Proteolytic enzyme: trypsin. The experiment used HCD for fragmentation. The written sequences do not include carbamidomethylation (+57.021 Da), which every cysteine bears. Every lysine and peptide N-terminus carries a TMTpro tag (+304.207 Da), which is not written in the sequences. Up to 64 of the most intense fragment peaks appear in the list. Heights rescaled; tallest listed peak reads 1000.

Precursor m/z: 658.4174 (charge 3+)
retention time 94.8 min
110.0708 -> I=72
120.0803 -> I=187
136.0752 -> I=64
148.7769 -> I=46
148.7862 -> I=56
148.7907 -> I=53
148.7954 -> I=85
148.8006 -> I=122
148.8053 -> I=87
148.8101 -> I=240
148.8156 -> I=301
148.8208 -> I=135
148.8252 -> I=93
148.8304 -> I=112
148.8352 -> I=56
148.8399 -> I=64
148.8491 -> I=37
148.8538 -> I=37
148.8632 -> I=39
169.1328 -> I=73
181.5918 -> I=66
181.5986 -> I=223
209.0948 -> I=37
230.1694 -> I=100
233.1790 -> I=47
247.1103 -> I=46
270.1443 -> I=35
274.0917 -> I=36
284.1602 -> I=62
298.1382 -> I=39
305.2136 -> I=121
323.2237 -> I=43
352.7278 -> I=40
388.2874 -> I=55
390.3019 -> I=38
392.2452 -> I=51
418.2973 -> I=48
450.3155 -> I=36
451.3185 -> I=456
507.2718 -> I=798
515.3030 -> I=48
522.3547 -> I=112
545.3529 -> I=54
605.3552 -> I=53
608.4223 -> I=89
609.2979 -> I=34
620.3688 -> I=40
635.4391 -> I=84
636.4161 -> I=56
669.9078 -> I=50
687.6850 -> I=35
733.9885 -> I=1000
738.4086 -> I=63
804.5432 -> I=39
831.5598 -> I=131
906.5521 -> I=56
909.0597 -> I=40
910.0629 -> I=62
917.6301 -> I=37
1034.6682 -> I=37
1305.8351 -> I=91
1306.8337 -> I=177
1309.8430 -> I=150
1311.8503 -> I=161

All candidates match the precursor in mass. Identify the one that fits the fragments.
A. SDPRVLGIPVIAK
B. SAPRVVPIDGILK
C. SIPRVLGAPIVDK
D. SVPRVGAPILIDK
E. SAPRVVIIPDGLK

Candidate A.

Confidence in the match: 99%
Explained peaks: whole tag at 305.2136, b1 at 392.2452, y1 at 451.3185, b2 at 507.2718, b7 2+ at 515.3030, y2 at 522.3547, b9 2+ at 620.3688, y3 at 635.4391, internal PRVLGI at 636.4161, b10 2+ at 669.9078, y11 2+ at 733.9885, y5 at 831.5598